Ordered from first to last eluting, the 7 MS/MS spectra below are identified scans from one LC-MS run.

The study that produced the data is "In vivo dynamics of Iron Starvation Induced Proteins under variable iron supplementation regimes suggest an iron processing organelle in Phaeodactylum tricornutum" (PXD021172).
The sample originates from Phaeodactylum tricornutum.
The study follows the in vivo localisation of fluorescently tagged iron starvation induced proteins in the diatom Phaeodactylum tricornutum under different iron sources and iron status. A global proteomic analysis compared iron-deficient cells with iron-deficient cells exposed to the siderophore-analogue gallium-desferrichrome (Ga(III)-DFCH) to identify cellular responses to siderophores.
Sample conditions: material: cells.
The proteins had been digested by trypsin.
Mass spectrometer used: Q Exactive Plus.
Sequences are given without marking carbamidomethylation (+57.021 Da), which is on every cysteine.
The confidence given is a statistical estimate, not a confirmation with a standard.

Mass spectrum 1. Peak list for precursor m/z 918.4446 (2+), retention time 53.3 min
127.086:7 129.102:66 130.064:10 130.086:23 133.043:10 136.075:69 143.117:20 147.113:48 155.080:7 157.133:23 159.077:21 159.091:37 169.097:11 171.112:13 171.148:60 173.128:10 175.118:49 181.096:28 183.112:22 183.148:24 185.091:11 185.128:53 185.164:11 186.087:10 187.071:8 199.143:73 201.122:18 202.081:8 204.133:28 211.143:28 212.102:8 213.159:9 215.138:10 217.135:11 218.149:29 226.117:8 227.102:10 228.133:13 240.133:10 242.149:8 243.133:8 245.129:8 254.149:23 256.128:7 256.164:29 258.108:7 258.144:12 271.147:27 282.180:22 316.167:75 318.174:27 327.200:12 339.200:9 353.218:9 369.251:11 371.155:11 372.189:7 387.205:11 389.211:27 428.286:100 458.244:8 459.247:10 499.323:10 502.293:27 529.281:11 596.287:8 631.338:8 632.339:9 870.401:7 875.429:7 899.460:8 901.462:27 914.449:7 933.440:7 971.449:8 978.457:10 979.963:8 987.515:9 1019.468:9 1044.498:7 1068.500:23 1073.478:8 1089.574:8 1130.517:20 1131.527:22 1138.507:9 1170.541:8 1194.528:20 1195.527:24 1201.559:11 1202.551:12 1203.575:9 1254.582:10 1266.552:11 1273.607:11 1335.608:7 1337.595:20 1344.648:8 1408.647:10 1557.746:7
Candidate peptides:
#1 LAMLAAAGCM[Oxidation]AQELANGK [firm, 99%]
Cleavages seen: 9 of 17
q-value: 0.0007
Order taken from the database: L1-A2, L4-A7, G8-Q12
Matched peaks: 316.167 is b3, 129.102 is y1-H2O, 185.128 is b2, 147.113 is y1, 256.164 is int LAA, 204.133 is y2, 502.293 is y5, 318.174 is y3, 389.211 is y4, 1195.527 is y11 M+1, 157.133 is a2, 130.086 is y1-NH3, 1131.527 is y11-CH4SO M+1, 1130.517 is y11-CH4SO, 1194.528 is y11, 327.200 is int LAAA, 387.205 is int AMLA, 1201.559 is y12-CH4SO, 133.043 is immonium C(cam), 631.338 is y6, 372.189 is y4-NH3

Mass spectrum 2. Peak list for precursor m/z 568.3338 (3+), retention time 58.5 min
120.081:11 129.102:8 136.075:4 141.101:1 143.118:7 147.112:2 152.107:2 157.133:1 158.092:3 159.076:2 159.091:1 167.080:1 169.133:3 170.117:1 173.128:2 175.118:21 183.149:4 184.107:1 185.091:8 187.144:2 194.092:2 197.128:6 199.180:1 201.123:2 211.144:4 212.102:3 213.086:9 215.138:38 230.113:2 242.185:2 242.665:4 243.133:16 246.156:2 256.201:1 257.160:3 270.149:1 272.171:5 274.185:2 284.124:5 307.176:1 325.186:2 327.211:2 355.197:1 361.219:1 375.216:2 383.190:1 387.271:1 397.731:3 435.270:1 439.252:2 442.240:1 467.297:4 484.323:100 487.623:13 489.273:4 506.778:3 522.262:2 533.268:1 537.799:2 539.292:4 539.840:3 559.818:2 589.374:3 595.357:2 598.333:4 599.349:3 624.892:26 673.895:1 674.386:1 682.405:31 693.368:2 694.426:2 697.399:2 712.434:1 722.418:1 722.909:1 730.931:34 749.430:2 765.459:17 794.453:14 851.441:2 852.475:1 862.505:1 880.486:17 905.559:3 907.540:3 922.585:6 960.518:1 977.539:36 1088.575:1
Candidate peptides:
#1 LEPDAVRPLLDPLVR [firm, 99%]
Cleavages seen: 11 of 14
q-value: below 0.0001
Order taken from the database: L1-E2, R7-L9
Matched peaks: 484.323 is y4, 215.138 is a2, 730.931 is y13++, 682.405 is y12++, 624.892 is y11++, 175.118 is y1, 243.133 is b2, 487.623 is y13+++, 213.086 is int PD, 185.091 is int PD-CO, 284.124 is int PDA, 539.292 is int PDAVR, 183.149 is int PL-CO, 467.297 is y4-NH3, 211.144 is int PL, 242.665 is y4++, 589.374 is y10++, 158.092 is y1-NH3, 599.349 is y5, 257.160 is y2-NH3, 539.840 is y9++, 327.211 is int AVR, 439.252 is int PLLD, 694.426 is y6-H2O, 274.185 is y2, 722.418 is y13-NH3++, 712.434 is y6, 673.895 is y12-NH3++, 442.240 is int DAVR, 387.271 is y3, 383.190 is int PDAV
Probably mixed in: QTLPVYLFR (2+, m/z 568.83): 230.113 is b2, 435.270 is y3, 598.333 is y4, 697.399 is y5, 794.453 is y6, 907.540 is y7

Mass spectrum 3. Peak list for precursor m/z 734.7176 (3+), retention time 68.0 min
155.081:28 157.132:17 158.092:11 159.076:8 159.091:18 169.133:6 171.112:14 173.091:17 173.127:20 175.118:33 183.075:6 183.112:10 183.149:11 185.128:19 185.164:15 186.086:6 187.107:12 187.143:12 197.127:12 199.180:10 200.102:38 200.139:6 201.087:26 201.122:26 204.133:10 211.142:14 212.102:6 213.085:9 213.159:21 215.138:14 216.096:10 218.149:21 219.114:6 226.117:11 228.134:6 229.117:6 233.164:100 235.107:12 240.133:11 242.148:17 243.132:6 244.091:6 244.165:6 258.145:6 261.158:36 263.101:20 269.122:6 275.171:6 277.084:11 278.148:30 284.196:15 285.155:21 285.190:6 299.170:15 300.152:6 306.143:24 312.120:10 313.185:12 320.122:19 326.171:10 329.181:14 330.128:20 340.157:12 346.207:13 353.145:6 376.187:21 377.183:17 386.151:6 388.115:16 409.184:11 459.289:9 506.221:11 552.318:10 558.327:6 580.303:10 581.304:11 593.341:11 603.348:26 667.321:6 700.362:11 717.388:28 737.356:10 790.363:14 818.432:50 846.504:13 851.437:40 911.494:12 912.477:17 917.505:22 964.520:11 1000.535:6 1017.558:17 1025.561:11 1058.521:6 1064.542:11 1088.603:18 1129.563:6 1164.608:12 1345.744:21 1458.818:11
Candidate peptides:
#1 GAALNAVLVAEEM[Oxidation]VTNGSLQAK [good, 90%]
Cleavages seen: 10 of 21
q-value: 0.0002
Order taken from the database: G1-A3, N5-E12, G17-S18, A21-K22
Matched peaks: 818.432 is y8, 200.102 is b3, 717.388 is y7, 201.122 is y2-NH3, 603.348 is y6, 917.505 is y9, 218.149 is y2, 329.181 is y3-NH3, 346.207 is y3, 313.185 is b4, 700.362 is y7-NH3, 1064.542 is y10, 580.303 is b7-NH3, 459.289 is y4, 1000.535 is y10-CH4SO, 200.139 is y2-H2O, 285.190 is a4

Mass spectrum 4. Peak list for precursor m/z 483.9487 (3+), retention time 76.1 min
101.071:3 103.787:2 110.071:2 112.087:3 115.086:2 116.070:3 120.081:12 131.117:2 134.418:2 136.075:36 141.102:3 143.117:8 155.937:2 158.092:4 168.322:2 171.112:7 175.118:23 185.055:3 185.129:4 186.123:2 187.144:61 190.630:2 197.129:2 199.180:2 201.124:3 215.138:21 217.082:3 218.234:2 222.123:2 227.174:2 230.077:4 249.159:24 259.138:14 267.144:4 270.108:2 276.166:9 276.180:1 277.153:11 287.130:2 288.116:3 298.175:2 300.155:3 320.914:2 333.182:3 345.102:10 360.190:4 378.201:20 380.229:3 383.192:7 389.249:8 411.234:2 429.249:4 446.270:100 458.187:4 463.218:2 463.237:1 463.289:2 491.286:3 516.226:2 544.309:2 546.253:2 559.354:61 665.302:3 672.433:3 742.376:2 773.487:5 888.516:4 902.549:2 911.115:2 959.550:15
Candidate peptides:
#1 TLYIADTLLGLTR [firm, 99%]
Cleavages seen: 11 of 12
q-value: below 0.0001
Order taken from the database: T1-L2
Matched peaks: 446.270 is y4, 559.354 is y5, 187.144 is a2, 136.075 is immonium Y, 249.159 is int LY-CO, 175.118 is y1, 215.138 is b2, 378.201 is b3, 959.550 is y9, 259.138 is y2-NH3, 277.153 is int LY, 276.166 is y2, 143.117 is int LG-CO, 389.249 is y3, 171.112 is int LG, 773.487 is y7, 360.190 is b3-H2O, 158.092 is y1-NH3, 429.249 is y4-NH3, 888.516 is y8, 185.129 is int IA, 491.286 is b4, 288.116 is int ADT, 300.155 is int IAD, 672.433 is y6, 112.087 is immonium R-NH3, 217.082 is int DT, 463.289 is a4, 544.309 is b5-H2O, 463.218 is int YIAD, 199.180 is int LL-CO, 197.129 is b2-H2O, 227.174 is int LL, 186.123 is y3-H2O++, 270.108 is int ADT-H2O

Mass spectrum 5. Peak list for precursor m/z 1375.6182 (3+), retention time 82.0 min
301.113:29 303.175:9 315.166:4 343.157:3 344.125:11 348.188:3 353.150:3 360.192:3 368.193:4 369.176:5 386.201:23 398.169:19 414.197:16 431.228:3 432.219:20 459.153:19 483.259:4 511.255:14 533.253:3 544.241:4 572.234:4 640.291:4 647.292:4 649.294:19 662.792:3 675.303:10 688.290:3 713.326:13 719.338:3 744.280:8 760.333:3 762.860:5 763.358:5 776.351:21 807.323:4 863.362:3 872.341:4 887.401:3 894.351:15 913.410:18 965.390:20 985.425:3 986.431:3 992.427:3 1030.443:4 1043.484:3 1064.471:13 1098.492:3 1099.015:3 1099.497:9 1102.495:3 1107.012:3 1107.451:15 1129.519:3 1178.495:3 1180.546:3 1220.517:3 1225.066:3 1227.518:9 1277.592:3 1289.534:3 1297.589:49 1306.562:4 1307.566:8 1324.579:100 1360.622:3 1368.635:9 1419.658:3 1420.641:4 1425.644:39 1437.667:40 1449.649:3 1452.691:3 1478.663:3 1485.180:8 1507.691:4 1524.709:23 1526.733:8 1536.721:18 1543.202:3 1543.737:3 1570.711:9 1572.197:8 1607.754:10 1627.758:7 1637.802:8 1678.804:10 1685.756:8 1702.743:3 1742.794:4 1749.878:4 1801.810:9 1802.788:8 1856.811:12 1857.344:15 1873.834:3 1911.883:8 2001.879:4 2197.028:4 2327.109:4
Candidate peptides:
#1 AGGDLPMDDIGDATNEEVEGLDCLIVGAPTWHTGADEQR [good, 90%]
Cleavages seen: 16 of 38
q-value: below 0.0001
Order taken from the database: A1-D4, M7-D9, G11-L24, P29-T30, G34-D36, Q38-R39
Matched peaks: 1297.589 is y11, 1425.644 is y13, 301.113 is b4, 1524.709 is y14, 386.201 is a5, 776.351 is y7, 432.219 is y3, 649.294 is y11++, 459.153 is int PMDD, 913.410 is y8, 414.197 is b5, 511.255 is b6, 713.326 is y13++, 344.125 is int PMD, 675.303 is y6, 1570.711 is y29++, 1099.497 is y9, 1368.635 is y12, 303.175 is y2, 1637.802 is y15, 763.358 is y14++ M+1, 762.860 is y14++, 872.341 is b9, 640.291 is y11-H2O++, 572.234 is int PMDDI, 1507.691 is y14-NH3, 986.431 is b10 M+1, 343.157 is int GGDL, 985.425 is b10

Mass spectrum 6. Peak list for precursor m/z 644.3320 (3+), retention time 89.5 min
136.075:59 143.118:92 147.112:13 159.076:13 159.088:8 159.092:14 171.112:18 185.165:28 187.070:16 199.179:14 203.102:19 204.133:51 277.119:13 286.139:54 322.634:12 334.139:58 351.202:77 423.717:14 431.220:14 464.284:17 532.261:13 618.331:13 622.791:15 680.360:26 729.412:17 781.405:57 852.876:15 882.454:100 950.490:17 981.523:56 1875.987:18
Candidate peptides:
#1 VADAFEGFIVTTTDLFGK [firm, 99%]
Cleavages seen: 10 of 17
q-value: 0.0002
Order taken from the database: V1-A2, A4-I9, T13-D14
Matched peaks: 882.454 is y8, 143.118 is a2, 351.202 is y3, 334.139 is int DAF, 781.405 is y7, 981.523 is y9, 286.139 is b3, 204.133 is y2, 680.360 is y6, 203.102 is int TT, 171.112 is b2, 464.284 is y4, 187.070 is int AD, 277.119 is int FE, 147.112 is y1, 159.076 is int AD-CO

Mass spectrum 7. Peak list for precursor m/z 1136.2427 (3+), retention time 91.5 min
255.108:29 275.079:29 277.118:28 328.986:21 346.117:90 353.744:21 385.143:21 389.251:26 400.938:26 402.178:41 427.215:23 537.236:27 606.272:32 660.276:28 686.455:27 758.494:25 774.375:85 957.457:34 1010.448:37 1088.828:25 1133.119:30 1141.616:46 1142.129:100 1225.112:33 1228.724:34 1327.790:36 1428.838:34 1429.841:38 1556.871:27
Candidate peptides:
#1 ANCFLAFEGDPGNWVTAQTVAESALALALNKK [good, 90%]
Cleavages seen: 9 of 31
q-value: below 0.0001
Order taken from the database: A1-C3, F4-L5, A6-G9, P11-Q18, A21-A26, L27-L29, N30-K32
Matched peaks: 346.117 is b3, 1141.616 is y22++, 1429.841 is y14 M+1, 1010.448 is b9, 1327.790 is y13, 1428.838 is y14, 1228.724 is y12, 606.272 is b5, 1133.119 is y22-NH3++, 275.079 is int NC, 660.276 is b6-NH3, 277.118 is int FE, 686.455 is y6, 389.251 is y3